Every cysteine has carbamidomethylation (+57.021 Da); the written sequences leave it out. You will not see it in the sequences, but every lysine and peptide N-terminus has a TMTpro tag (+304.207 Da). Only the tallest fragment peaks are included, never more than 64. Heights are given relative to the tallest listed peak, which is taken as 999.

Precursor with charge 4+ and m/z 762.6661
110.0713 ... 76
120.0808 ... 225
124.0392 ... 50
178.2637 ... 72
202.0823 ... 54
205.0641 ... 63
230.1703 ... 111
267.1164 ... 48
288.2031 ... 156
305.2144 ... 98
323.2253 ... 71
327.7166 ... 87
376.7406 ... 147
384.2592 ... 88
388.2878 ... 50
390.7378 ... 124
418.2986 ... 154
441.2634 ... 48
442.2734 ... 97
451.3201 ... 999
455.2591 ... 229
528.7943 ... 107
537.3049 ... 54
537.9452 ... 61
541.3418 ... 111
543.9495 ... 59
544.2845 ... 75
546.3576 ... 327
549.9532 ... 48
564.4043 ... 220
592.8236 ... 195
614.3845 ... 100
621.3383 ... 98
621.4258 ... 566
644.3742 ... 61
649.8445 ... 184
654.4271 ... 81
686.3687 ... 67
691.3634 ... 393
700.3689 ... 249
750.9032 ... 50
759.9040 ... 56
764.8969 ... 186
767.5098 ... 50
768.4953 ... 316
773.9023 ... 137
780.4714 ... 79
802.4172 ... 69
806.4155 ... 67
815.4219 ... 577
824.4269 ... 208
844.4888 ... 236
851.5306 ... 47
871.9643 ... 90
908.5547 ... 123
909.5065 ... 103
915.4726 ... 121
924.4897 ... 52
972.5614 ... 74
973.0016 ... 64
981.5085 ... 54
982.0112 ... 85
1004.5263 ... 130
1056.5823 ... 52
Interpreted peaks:
- y1 +K, 451.3201
- y2 +I, 564.4043
- y3 +G, 621.4258
- y4 +F, 768.4953
- b1 +L, 418.2986
- b2 +Q, 546.3576
- b4 +PH, 780.4714
- b4^2, 390.7378
- b5 +E, 909.5065
- b5^2, 455.2591
- b6 +F, 1056.5823
- b6^2, 528.7943
- b7^2 +Q, 592.8236
- b8^2 +G, 621.3383
- b9^2 +G, 649.8445
- b10^2 +T, 700.3689
- b11^2 +F, 773.9023
- b12^2 +T, 824.4269
- b14^2 +IS, 924.4897
- b15^2 +N, 981.5085
- y5-CH4SO, 851.5306
- y6-CH4SO, 908.5547
- b10-H2O^2, 691.3634
- b11-H2O^2, 764.8969
- b12-H2O^2, 815.4219
- b13-H2O^2, 871.9643
- b14-H2O^2, 915.4726
- b15-NH3^2, 973.0016
- internal-SN, 202.0823
- internal-GM(+15.99), 205.0641
- immonium H, 110.0713
- immonium F, 120.0808
- tag ion, 305.2144
- b15^2 iso1, 982.0112
Assignment: LQPHEFQGGTFTISNLGM(+15.99)FGIK with an M+1 precursor - high, 90%
Molecular formula: C127[13C]14H218N30[15N]4O38S | Intensity explained: 73%

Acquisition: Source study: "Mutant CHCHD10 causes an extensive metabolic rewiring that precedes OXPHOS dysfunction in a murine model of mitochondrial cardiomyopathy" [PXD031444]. Biological source: Mus musculus. Sample details: material: heart. Digested with trypsin. Spectra were recorded on Orbitrap Fusion Lumos using HCD fragmentation.